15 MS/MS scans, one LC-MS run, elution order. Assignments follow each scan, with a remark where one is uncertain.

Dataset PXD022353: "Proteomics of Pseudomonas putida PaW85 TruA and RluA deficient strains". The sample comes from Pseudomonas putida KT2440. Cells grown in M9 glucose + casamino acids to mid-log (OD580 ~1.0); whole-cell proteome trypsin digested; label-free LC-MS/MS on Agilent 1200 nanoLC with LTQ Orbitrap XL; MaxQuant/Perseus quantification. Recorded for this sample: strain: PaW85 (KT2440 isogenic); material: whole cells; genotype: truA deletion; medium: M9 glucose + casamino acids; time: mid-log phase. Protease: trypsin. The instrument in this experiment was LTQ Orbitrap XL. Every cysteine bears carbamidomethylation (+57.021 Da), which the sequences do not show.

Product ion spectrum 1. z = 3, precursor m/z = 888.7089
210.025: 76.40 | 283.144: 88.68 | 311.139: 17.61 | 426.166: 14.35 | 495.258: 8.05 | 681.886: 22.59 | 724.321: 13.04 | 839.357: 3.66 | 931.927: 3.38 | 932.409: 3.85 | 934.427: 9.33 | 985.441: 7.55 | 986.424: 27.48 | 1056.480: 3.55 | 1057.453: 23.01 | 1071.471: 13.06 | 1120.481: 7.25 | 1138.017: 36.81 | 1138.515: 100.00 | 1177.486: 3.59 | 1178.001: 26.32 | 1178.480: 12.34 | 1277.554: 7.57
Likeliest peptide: YFDSSSDGKNGQTGYAFDNN[+0.9840]GGYAK
Estimated probability: 80%
Other candidates: YFDSSSDGKNGQTGYAFDN[+0.9840]NGGYAK (10%)
The fragments leave the site open.
Labelled peaks, taking the likeliest candidate:
210.025: 76.40 = ? | 283.144: 88.68 = a2 | 311.139: 17.61 = b2 | 426.166: 14.35 = b3 | 495.258: 8.05 = y5 | 681.886: 22.59 = ? | 724.321: 13.04 = y7 | 839.357: 3.66 = y8 | 931.927: 3.38 = y18 2+ | 932.409: 3.85 = ? | 934.427: 9.33 = ? | 985.441: 7.55 = ? | 986.424: 27.48 = y9 | 1056.480: 3.55 = ? | 1057.453: 23.01 = y10 | 1071.471: 13.06 = ? | 1120.481: 7.25 = ? | 1138.017: 36.81 = ? | 1138.515: 100.00 = ? | 1177.486: 3.59 = y23 2+ | 1178.001: 26.32 = ? | 1178.480: 12.34 = ? | 1277.554: 7.57 = y12

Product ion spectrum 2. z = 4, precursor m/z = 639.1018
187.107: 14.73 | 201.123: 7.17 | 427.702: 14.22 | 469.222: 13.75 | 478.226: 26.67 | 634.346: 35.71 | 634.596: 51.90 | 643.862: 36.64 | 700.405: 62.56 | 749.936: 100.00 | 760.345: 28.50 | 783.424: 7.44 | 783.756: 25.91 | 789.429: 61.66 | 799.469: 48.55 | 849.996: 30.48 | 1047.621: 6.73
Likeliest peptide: SVSKADEHTVVITLSRPEAPFLR selected as M+1
Estimated probability: 90%
Molecular formula: C113H186N32O35
Intensity explained: 88%
Labelled peaks:
187.107: 14.73 = b2 | 201.123: 7.17 = internal TV | 427.702: 14.22 = b8 2+ | 469.222: 13.75 = b9-H2O 2+ | 478.226: 26.67 = b9 2+ | 634.346: 35.71 = parent-H2O 4+ | 634.596: 51.90 = parent-NH3 4+ | 643.862: 36.64 = y11 2+ | 700.405: 62.56 = y12 2+ | 749.936: 100.00 = y13 2+ | 760.345: 28.50 = ? | 783.424: 7.44 = ? | 783.756: 25.91 = ? | 789.429: 61.66 = y21 3+ | 799.469: 48.55 = y14 2+ | 849.996: 30.48 = y15 2+ | 1047.621: 6.73 = ?

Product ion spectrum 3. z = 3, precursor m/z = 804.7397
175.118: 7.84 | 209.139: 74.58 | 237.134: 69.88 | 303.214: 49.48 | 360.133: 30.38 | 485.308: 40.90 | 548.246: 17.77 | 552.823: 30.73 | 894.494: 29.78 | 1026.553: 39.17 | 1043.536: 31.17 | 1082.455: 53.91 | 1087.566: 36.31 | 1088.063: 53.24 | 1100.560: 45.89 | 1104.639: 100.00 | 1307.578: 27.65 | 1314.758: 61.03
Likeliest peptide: CAQPARPEGDPQPLSYLLDKR selected as M+1
Estimated probability: 65%
Other candidates: CAQAPRPEGDPQPLSYLLDKR selected as M+1 (25%)
The evidence is split between these peptides.
Labelled peaks, taking the likeliest candidate:
175.118: 7.84 = y1 | 209.139: 74.58 = ? | 237.134: 69.88 = ? | 303.214: 49.48 = y2 | 360.133: 30.38 = b3 | 485.308: 40.90 = ? | 548.246: 17.77 = ? | 552.823: 30.73 = y9 2+ | 894.494: 29.78 = y7 | 1026.553: 39.17 = y18 2+ | 1043.536: 31.17 = ? | 1082.455: 53.91 = ? | 1087.566: 36.31 = ? | 1088.063: 53.24 = ? | 1100.560: 45.89 = ? | 1104.639: 100.00 = y9 | 1307.578: 27.65 = b12 | 1314.758: 61.03 = ?

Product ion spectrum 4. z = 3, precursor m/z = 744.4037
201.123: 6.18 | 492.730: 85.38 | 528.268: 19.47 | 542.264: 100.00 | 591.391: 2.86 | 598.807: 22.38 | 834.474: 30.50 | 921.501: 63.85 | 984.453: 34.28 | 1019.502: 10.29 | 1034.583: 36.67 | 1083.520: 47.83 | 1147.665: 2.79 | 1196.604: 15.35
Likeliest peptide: LFHRDGEEVILSGADFALLK selected as M+1
Estimated probability: 90%
Molecular formula: C102H160N26O30
Intensity explained: 94%
Labelled peaks:
201.123: 6.18 = internal LS | 492.730: 85.38 = b8 2+ | 528.268: 19.47 = ? | 542.264: 100.00 = b9 2+ | 591.391: 2.86 = y5 | 598.807: 22.38 = b10 2+ | 834.474: 30.50 = y8 | 921.501: 63.85 = y9 | 984.453: 34.28 = b8 | 1019.502: 10.29 = ? | 1034.583: 36.67 = y10 | 1083.520: 47.83 = b9 | 1147.665: 2.79 = y11 | 1196.604: 15.35 = b10

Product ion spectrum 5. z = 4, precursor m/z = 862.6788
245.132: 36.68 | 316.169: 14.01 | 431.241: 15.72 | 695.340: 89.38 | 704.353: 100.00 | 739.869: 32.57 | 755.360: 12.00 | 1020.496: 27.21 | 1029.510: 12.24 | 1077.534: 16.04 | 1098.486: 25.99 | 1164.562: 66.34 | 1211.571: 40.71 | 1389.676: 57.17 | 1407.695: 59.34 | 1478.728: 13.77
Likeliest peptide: QSGVVKWFNDEKGYGFITPQSGDDLFVHFK selected as M+2
Estimated probability: 45%
Other candidates: QSGTVKWFNDEKGYGFITPQSGDDLFVHFK (10%)
The evidence is split between these peptides.
Labelled peaks, taking the likeliest candidate:
245.132: 36.68 = ? | 316.169: 14.01 = ? | 431.241: 15.72 = y3 | 695.340: 89.38 = y12 2+ | 704.353: 100.00 = ? | 739.869: 32.57 = ? | 755.360: 12.00 = ? | 1020.496: 27.21 = ? | 1029.510: 12.24 = b9-NH3 | 1077.534: 16.04 = y9 | 1098.486: 25.99 = ? | 1164.562: 66.34 = y10 | 1211.571: 40.71 = ? | 1389.676: 57.17 = y12 | 1407.695: 59.34 = ? | 1478.728: 13.77 = ?

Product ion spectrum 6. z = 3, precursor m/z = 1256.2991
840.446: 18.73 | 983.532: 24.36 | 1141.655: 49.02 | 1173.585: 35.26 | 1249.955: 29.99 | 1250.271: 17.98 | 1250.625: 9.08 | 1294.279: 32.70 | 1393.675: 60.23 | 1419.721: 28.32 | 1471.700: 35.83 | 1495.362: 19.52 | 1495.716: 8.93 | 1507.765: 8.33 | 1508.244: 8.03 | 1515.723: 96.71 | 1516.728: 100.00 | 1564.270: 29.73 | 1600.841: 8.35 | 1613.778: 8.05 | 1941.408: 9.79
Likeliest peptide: GTGPGGLVLAGHSDTVPYDEQLWASDPLKLIETDGR selected as M+2
Estimated probability: 60%
Labelled peaks:
840.446: 18.73 = ? | 983.532: 24.36 = ? | 1141.655: 49.02 = y10 | 1173.585: 35.26 = y20 2+ | 1249.955: 29.99 = parent-NH3 3+ | 1250.271: 17.98 = ? | 1250.625: 9.08 = ? | 1294.279: 32.70 = ? | 1393.675: 60.23 = ? | 1419.721: 28.32 = b16 | 1471.700: 35.83 = y26 2+ | 1495.362: 19.52 = ? | 1495.716: 8.93 = ? | 1507.765: 8.33 = ? | 1508.244: 8.03 = ? | 1515.723: 96.71 = ? | 1516.728: 100.00 = ? | 1564.270: 29.73 = ? | 1600.841: 8.35 = y14 | 1613.778: 8.05 = ? | 1941.408: 9.79 = ?

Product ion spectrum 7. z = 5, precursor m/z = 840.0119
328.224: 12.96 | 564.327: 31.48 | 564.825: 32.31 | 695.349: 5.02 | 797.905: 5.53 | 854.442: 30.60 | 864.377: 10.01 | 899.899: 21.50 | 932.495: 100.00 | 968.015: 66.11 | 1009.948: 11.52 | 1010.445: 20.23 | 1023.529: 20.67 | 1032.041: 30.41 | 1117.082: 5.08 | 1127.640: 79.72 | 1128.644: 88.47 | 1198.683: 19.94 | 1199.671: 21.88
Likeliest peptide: LTQDSPGASRDTDYGYAYGLQAGVIQDITDKASVELGYR selected as M+2
Estimated probability: 60%
Labelled peaks:
328.224: 12.96 = ? | 564.327: 31.48 = ? | 564.825: 32.31 = ? | 695.349: 5.02 = ? | 797.905: 5.53 = y14 2+ | 854.442: 30.60 = y15 2+ | 864.377: 10.01 = b16 2+ | 899.899: 21.50 = b17 2+ | 932.495: 100.00 = y17 2+ | 968.015: 66.11 = y18 2+ | 1009.948: 11.52 = b19 2+ | 1010.445: 20.23 = b19 2+ isotope | 1023.529: 20.67 = y19-NH3 2+ | 1032.041: 30.41 = y19 2+ | 1117.082: 5.08 = y21 2+ | 1127.640: 79.72 = ? | 1128.644: 88.47 = ? | 1198.683: 19.94 = ? | 1199.671: 21.88 = ?

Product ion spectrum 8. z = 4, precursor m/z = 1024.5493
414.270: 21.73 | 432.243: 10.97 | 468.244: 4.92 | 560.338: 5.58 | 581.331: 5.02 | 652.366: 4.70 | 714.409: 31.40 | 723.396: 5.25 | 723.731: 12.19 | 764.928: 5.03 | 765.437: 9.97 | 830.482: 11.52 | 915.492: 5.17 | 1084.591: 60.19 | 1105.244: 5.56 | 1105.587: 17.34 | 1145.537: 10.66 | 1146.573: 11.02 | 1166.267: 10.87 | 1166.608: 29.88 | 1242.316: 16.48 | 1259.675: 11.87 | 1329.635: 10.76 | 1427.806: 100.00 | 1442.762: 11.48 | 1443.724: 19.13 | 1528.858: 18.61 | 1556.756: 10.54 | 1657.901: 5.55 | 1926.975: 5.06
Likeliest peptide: GTVLNLALGFSHPVDYELPAGITAETPSQTDILIKGIDK selected as M+1
Estimated probability: 60%
Labelled peaks:
414.270: 21.73 = ? | 432.243: 10.97 = y4 | 468.244: 4.92 = b5-NH3 | 560.338: 5.58 = y5 | 581.331: 5.02 = b6-NH3 | 652.366: 4.70 = b7-NH3 | 714.409: 31.40 = y13 2+ | 723.396: 5.25 = y21 3+ | 723.731: 12.19 = y21 3+ isotope | 764.928: 5.03 = y14 2+ | 765.437: 9.97 = b8-NH3 | 830.482: 11.52 = ? | 915.492: 5.17 = y17 2+ | 1084.591: 60.19 = y21 2+ | 1105.244: 5.56 = ? | 1105.587: 17.34 = ? | 1145.537: 10.66 = ? | 1146.573: 11.02 = ? | 1166.267: 10.87 = y33 3+ | 1166.608: 29.88 = y33 3+ isotope | 1242.316: 16.48 = ? | 1259.675: 11.87 = ? | 1329.635: 10.76 = ? | 1427.806: 100.00 = y13 | 1442.762: 11.48 = y27 2+ | 1443.724: 19.13 = ? | 1528.858: 18.61 = y14 | 1556.756: 10.54 = ? | 1657.901: 5.55 = y15 | 1926.975: 5.06 = b18

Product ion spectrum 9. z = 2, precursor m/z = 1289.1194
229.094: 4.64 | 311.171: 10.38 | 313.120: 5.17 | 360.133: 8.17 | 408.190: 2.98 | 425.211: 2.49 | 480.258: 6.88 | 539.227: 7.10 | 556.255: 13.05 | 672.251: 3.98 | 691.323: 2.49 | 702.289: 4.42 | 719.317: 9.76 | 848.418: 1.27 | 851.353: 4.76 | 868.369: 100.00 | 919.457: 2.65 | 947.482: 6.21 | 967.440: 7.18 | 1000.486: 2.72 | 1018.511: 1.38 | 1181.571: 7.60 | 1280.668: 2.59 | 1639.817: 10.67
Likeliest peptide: VVSFLASEGAGYVTGATVPVNGGMYM
Estimated probability: 45%
Other candidates: VVSFLASDGAAYVTGATVPVNGGMYM (45%)
The evidence is split between these peptides.
Labelled peaks, taking the likeliest candidate:
229.094: 4.64 = internal NGG | 311.171: 10.38 = internal PVN | 313.120: 5.17 = y2 | 360.133: 8.17 = internal NGGM | 408.190: 2.98 = ? | 425.211: 2.49 = internal PVNGG | 480.258: 6.88 = ? | 539.227: 7.10 = ? | 556.255: 13.05 = internal PVNGGM | 672.251: 3.98 = y6 | 691.323: 2.49 = ? | 702.289: 4.42 = ? | 719.317: 9.76 = ? | 848.418: 1.27 = ? | 851.353: 4.76 = y8-NH3 | 868.369: 100.00 = y8 | 919.457: 2.65 = ? | 947.482: 6.21 = ? | 967.440: 7.18 = y9 | 1000.486: 2.72 = ? | 1018.511: 1.38 = b11 | 1181.571: 7.60 = b12 | 1280.668: 2.59 = b13 | 1639.817: 10.67 = ?

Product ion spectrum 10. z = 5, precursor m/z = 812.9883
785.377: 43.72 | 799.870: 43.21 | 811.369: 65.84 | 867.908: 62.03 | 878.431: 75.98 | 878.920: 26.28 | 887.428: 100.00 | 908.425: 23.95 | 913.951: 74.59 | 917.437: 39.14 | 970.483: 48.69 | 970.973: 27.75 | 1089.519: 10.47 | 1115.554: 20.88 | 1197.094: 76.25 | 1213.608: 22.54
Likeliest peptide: VREMIEEMASAYQEPEQVIAWYYKNDQQLNEVR selected as M+1
Estimated probability: 80%
Other candidates: VREMIEEMASAYQ[+0.9840]EPEQVIAWYYKNDQQLNEVR (5%)
A deamidated peptide is hard to tell from a heavier isotope of the unmodified one.
Labelled peaks, taking the likeliest candidate:
785.377: 43.72 = y12 2+ | 799.870: 43.21 = ? | 811.369: 65.84 = ? | 867.908: 62.03 = ? | 878.431: 75.98 = y13 2+ | 878.920: 26.28 = ? | 887.428: 100.00 = b7 | 908.425: 23.95 = ? | 913.951: 74.59 = y14 2+ | 917.437: 39.14 = ? | 970.483: 48.69 = y15 2+ | 970.973: 27.75 = ? | 1089.519: 10.47 = b9 | 1115.554: 20.88 = y9 | 1197.094: 76.25 = y19 2+ | 1213.608: 22.54 = ?

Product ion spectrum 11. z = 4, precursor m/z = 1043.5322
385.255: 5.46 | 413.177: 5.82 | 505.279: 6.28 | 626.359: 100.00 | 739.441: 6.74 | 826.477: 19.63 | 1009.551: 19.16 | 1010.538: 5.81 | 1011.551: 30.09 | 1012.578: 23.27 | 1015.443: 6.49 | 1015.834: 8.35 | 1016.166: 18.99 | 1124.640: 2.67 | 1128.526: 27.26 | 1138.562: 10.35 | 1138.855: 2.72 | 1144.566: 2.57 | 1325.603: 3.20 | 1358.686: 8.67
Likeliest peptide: ATSDHGFAIDLPWELADGKLHVIEVTN[+0.9840]DLGQSLPGSPIR selected as M+1
Estimated probability: 50%
Other candidates: ATSDHGFAIDLPWELADGKLHVIEVTNDLGQSLPGSPIR selected as M+2 (10%)
A deamidated peptide is hard to tell from a heavier isotope of the unmodified one.
Labelled peaks, taking the likeliest candidate:
385.255: 5.46 = y3 | 413.177: 5.82 = internal PWE | 505.279: 6.28 = ? | 626.359: 100.00 = y6 | 739.441: 6.74 = y7 | 826.477: 19.63 = y8 | 1009.551: 19.16 = ? | 1010.538: 5.81 = ? | 1011.551: 30.09 = y10 | 1012.578: 23.27 = ? | 1015.443: 6.49 = b10 | 1015.834: 8.35 = ? | 1016.166: 18.99 = b28 3+ | 1124.640: 2.67 = y11 | 1128.526: 27.26 = b11 | 1138.562: 10.35 = ? | 1138.855: 2.72 = ? | 1144.566: 2.57 = b32 3+ | 1325.603: 3.20 = ? | 1358.686: 8.67 = ?

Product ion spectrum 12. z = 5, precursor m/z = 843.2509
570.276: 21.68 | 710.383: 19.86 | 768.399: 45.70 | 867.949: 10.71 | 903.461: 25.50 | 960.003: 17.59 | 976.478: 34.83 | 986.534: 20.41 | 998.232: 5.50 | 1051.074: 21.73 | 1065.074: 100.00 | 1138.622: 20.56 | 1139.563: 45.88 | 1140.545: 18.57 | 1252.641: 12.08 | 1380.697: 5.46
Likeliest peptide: RFINSTEQYLQLQAQLFPLLAAQPAQHLGLCFHSLR selected as M+3
Estimated probability: 85%
Molecular formula: C192H298N54O51S
Intensity explained: 89%
Labelled peaks:
570.276: 21.68 = b9 2+ | 710.383: 19.86 = y19 3+ | 768.399: 45.70 = y13 2+ | 867.949: 10.71 = y15 2+ | 903.461: 25.50 = y16 2+ | 960.003: 17.59 = y17 2+ | 976.478: 34.83 = b8 | 986.534: 20.41 = y26 3+ | 998.232: 5.50 = ? | 1051.074: 21.73 = ? | 1065.074: 100.00 = y19 2+ | 1138.622: 20.56 = y20 2+ | 1139.563: 45.88 = b9 | 1140.545: 18.57 = ? | 1252.641: 12.08 = b10 | 1380.697: 5.46 = b11

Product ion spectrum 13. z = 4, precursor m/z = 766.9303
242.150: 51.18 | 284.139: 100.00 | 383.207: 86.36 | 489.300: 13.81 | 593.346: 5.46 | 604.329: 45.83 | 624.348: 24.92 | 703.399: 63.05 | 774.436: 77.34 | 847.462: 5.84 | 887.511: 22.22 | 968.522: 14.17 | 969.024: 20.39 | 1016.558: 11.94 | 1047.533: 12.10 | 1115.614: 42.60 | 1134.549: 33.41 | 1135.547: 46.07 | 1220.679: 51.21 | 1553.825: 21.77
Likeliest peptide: LQPWVPIPAASTVRPASYLELAVDASALK selected as M+1
Estimated probability: 90%
Molecular formula: C142H227N35O40
Intensity explained: 79%
Labelled peaks:
242.150: 51.18 = b2 | 284.139: 100.00 = internal PW | 383.207: 86.36 = internal PWV | 489.300: 13.81 = y5 | 593.346: 5.46 = internal PWVPI | 604.329: 45.83 = y6 | 624.348: 24.92 = b5 | 703.399: 63.05 = y7 | 774.436: 77.34 = y8 | 847.462: 5.84 = ? | 887.511: 22.22 = y9 | 968.522: 14.17 = ? | 969.024: 20.39 = ? | 1016.558: 11.94 = y10 | 1047.533: 12.10 = ? | 1115.614: 42.60 = y22 2+ | 1134.549: 33.41 = ? | 1135.547: 46.07 = ? | 1220.679: 51.21 = y24 2+ | 1553.825: 21.77 = ?

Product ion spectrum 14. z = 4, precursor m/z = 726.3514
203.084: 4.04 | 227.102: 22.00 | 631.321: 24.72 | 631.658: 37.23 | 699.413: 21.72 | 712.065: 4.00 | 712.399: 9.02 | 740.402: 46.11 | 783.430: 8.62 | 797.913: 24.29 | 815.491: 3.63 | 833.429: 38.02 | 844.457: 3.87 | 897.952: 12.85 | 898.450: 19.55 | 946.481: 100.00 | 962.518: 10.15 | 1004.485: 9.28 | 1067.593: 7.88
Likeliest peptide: AMVATAFAMDPEADGFEALRLEFLER selected as M+2
Estimated probability: 60%
Labelled peaks:
203.084: 4.04 = b2 | 227.102: 22.00 = internal PE | 631.321: 24.72 = y16 3+ | 631.658: 37.23 = y16 3+ isotope | 699.413: 21.72 = ? | 712.065: 4.00 = ? | 712.399: 9.02 = ? | 740.402: 46.11 = y12 2+ | 783.430: 8.62 = ? | 797.913: 24.29 = y13 2+ | 815.491: 3.63 = ? | 833.429: 38.02 = y14 2+ | 844.457: 3.87 = ? | 897.952: 12.85 = y15 2+ | 898.450: 19.55 = y15 2+ isotope | 946.481: 100.00 = y16 2+ | 962.518: 10.15 = ? | 1004.485: 9.28 = ? | 1067.593: 7.88 = ?

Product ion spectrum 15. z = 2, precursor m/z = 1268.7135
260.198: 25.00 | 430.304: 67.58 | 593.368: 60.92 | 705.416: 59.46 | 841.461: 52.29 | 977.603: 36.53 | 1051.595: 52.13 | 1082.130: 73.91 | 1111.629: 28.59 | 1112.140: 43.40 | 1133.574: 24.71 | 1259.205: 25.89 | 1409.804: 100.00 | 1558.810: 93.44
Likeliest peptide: GLSDVVRNPIYSTGVGLLTYGLLK selected as M+1
Estimated probability: 90%
Molecular formula: C116H191N29O34
Intensity explained: 66%
Labelled peaks:
260.198: 25.00 = y2 | 430.304: 67.58 = y4 | 593.368: 60.92 = y5 | 705.416: 59.46 = ? | 841.461: 52.29 = b8 | 977.603: 36.53 = y9 | 1051.595: 52.13 = b10 | 1082.130: 73.91 = y20 2+ | 1111.629: 28.59 = ? | 1112.140: 43.40 = ? | 1133.574: 24.71 = ? | 1259.205: 25.89 = parent-H2O 2+ | 1409.804: 100.00 = ? | 1558.810: 93.44 = b15